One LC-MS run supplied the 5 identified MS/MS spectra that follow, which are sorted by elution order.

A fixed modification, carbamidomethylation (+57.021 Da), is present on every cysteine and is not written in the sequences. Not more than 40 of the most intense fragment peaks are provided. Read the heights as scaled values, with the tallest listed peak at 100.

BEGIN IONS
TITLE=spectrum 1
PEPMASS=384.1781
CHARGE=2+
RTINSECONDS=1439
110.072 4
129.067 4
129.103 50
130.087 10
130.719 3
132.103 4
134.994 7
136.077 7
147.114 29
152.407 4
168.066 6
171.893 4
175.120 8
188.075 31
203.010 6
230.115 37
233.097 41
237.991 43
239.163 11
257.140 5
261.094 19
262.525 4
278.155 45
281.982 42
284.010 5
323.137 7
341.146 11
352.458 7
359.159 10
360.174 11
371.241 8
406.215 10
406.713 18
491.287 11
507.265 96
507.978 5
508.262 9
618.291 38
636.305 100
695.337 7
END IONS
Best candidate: METQMK (almost certain, 99%)
Ion assignments: y1-H2O 129.10, y1-NH3 130.09, y1 147.11, TQ internal 230.12, a2 233.10, b2 261.09, y2 278.16, ETQ-H2O internal 341.15, ETQ internal 359.16, y3 406.22, y4 507.27, y5-H2O 618.29, y5 636.31

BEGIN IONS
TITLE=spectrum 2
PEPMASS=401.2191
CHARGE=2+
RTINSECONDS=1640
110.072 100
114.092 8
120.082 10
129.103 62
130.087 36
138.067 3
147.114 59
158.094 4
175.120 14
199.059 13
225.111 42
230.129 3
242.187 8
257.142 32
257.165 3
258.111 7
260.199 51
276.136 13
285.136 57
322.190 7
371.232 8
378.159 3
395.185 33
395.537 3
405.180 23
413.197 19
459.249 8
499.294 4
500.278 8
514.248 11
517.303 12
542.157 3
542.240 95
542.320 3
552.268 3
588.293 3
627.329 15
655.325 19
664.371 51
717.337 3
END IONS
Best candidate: HFQELK (almost certain, 98%)
Ion assignments: imm. H 110.07, imm. F 120.08, y1-H2O 129.10, y1-NH3 130.09, y1 147.11, y2-H2O 242.19, a2 257.14, QE internal 258.11, y2 260.20, FQ internal 276.14, b2 285.14, y3-H2O 371.23, b3-H2O 395.19, FQE internal 405.18, b3 413.20, y4-H2O 499.29, y4-NH3 500.28, a4 514.25, y4 517.30, b4 542.24, a5 627.33, b5 655.33, y5 664.37

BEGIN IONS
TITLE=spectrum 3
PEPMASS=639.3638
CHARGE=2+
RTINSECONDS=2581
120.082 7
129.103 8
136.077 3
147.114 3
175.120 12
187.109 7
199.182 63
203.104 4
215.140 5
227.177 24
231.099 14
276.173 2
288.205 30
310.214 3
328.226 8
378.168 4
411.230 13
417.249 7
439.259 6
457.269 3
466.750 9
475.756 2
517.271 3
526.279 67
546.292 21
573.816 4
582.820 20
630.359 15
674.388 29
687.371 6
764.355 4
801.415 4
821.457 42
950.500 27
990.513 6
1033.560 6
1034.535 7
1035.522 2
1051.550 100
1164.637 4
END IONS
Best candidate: LITQ(+0.98)FKEEIR (almost certain, 99%)
Ion assignments: imm. F 120.08, y1 175.12, a2 199.18, TQ(+0.98)-CO internal 203.10, IT internal 215.14, b2 227.18, TQ(+0.98) internal 231.10, FK internal 276.17, y2 288.21, b3-H2O 310.21, b3 328.23, TQ(+0.98)F internal 378.17, y6(2+) 411.23, y3 417.25, b4-H2O 439.26, b4 457.27, y7-H2O(2+) 466.75, y7(2+) 475.76, y8-H2O(2+) 517.27, y8(2+) 526.28, y4 546.29, y9-H2O(2+) 573.82, y9(2+) 582.82, precursor-H2O(2+) 630.36, y5 674.39, y6 821.46, y7 950.50, b8 990.51, y8 1051.55, y9 1164.64

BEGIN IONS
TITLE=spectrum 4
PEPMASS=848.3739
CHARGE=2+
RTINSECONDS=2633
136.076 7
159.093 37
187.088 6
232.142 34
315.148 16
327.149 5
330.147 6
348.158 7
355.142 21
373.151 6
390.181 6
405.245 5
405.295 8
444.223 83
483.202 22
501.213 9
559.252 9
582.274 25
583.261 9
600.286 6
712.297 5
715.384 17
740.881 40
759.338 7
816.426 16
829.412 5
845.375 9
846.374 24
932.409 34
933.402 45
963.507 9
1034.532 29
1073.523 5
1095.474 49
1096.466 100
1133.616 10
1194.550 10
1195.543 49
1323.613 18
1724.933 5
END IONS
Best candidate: EGWQVYSSAQ(+0.98)DPDGR (almost certain, 99%)
Ion assignments: imm. Y 136.08, imm. W 159.09, y2 232.14, WQ internal 315.15, y3-NH3 330.15, b3-H2O 355.14, b3 373.15, y4 444.22, b4-H2O 483.20, b4 501.21, y5 559.25, b5-H2O 582.27, b5-NH3 583.26, b5 600.29, y7 759.34, y8 846.37, y9 933.40, y10 1096.47, y11 1195.54, y12 1323.61

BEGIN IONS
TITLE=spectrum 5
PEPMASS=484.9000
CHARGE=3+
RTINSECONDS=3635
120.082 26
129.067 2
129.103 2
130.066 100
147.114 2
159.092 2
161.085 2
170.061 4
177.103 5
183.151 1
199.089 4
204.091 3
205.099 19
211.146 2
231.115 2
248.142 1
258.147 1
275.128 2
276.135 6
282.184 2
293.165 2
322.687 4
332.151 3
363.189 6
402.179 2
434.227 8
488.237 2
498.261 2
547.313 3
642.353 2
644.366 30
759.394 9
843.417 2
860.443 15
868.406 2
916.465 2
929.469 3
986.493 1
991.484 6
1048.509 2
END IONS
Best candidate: FGAWMTDPLASEK (highly likely, 90%)
Ion assignments: imm. F 120.08, GA internal 129.07, y1-H2O 129.10, y1 147.11, imm. W 159.09, a2 177.10, PL-CO internal 183.15, b2 205.10, PL internal 211.15, a3 248.14, y2-H2O 258.15, b3 276.14, PLA internal 282.18, y6(2+) 322.69, y3 363.19, y4 434.23, PLASE internal 498.26, y5 547.31, y6 644.37, y7 759.39, y8-NH3 843.42, y8 860.44, y9 991.48

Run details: Sample from Homo sapiens. The digestion used trypsin. MS2 fragmentation method: HCD.